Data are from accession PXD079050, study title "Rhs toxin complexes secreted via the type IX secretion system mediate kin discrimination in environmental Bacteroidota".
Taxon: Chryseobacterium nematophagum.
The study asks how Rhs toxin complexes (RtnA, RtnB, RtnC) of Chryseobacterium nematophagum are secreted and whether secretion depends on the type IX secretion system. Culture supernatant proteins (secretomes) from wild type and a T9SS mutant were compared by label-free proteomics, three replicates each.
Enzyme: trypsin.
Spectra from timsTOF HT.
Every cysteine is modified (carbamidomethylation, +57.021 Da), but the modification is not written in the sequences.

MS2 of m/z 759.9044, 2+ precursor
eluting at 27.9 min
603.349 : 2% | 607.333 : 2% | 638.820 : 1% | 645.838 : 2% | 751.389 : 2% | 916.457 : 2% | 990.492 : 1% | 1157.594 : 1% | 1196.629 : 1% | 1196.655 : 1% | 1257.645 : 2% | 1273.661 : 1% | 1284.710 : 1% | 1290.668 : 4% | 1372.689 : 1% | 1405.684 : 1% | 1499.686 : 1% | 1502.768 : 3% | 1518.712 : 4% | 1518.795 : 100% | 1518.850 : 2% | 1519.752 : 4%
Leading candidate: YAAPERLDLQNTK
Confidence: 0.90
Formula: C66H107N19O22; Share of listed intensity explained: 80%; Cleavages seen: 4 of 12; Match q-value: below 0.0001; Source protein: Phospholipase C, phosphocholine-specific (D1632_18070, A0A3M7L658); Residues: 94-106; Organism: Chryseobacterium nematophagum; Neutral mass: 1517.794 Da; Residues the ladder does not order: Y1-A3, P4-D8, L9-Q10, N11-T12
Matched peaks: precursor at 1518.795; b8 at 916.457; precursor-NH3++ at 751.389; y10++ at 607.333; y5 at 603.349; y10-NH3 at 1196.629; b10 at 1157.594; b12 at 1372.689